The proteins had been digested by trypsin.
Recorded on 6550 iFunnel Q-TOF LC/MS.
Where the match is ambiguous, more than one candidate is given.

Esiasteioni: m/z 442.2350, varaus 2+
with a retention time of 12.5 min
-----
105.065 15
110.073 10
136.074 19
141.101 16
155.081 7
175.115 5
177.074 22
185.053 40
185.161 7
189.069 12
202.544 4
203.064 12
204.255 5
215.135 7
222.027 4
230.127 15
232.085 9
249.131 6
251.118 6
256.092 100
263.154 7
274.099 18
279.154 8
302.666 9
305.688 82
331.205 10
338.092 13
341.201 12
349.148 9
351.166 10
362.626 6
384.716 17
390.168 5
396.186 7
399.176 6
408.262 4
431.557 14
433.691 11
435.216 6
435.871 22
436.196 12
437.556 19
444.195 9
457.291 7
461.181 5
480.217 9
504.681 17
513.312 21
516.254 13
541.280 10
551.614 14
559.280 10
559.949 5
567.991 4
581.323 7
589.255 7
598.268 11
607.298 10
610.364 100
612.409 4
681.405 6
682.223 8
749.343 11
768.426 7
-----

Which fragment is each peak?
175.115	y_1 +R
513.312	y_5
610.364	y_6 +P
305.688	y_6(2+)
681.405	y_7 +A
341.201	y_7(2+)
768.426	y_8 +S
384.716	y_8(2+)
203.064	b_2 +DS
274.099	b_3 +A
185.053	b_2-H2O
256.092	b_3-H2O
155.081	internal-PG

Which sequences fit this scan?
DSAPGPALR
Est. probability: 98%

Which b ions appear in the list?
b2 and b3.

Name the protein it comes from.
EZH inhibitory protein (EZHIP, Q86X51), residues 316 to 324.

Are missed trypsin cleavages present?
No missed sites.

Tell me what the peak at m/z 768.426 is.
m/z 768.426 = y_8; the last 8 residues (SAPGPALR), charge 1+.